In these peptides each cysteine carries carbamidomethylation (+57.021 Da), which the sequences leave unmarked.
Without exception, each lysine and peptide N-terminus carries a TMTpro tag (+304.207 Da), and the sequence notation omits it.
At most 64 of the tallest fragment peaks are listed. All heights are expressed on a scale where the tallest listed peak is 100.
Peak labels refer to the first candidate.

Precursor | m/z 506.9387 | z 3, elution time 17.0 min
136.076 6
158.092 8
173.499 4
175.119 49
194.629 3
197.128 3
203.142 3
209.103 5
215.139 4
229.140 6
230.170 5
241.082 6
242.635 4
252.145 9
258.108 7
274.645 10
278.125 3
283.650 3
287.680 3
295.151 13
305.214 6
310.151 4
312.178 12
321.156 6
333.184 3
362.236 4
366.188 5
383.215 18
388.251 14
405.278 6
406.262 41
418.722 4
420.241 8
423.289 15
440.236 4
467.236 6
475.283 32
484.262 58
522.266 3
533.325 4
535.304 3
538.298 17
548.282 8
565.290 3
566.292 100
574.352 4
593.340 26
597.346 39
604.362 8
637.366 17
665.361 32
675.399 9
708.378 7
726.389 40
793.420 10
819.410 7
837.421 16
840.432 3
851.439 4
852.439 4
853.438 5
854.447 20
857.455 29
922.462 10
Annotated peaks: 175.119 = y1, 312.178 = y2, 383.215 = y3, 484.262 = y4, 242.635 = y4^2+, 597.346 = y5, 726.389 = y6, 854.447 = y7, 406.262 = b1, 566.292 = b2, 665.361 = b3, 793.420 = b4, 922.462 = b5, 158.092 = y1-17, 295.151 = y2-17, 366.188 = y3-17, 467.236 = y4-17, 708.378 = y6-18, 837.421 = y7-17, 418.722 = y7-18^2+, 548.282 = b2-18, 538.298 = a2, 637.366 = a3, 197.128 = internal IT-18, 209.103 = internal AH, 215.139 = internal IT, 258.108 = internal QE, 310.151 = internal TAH, 305.214 = tag ion
ID: TCVQEITAHR (very strong, 99%)
Monoisotopic mass: 1517.7945 Da
Bond coverage: 9 of 9
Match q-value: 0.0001
Observed mass: 1517.794 Da

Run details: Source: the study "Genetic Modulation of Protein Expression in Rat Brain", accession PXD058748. The sample comes from Rattus norvegicus. The sample: material: whole brain. Proteolysis: trypsin. MS instrument: Orbitrap Fusion | fragmentation: HCD.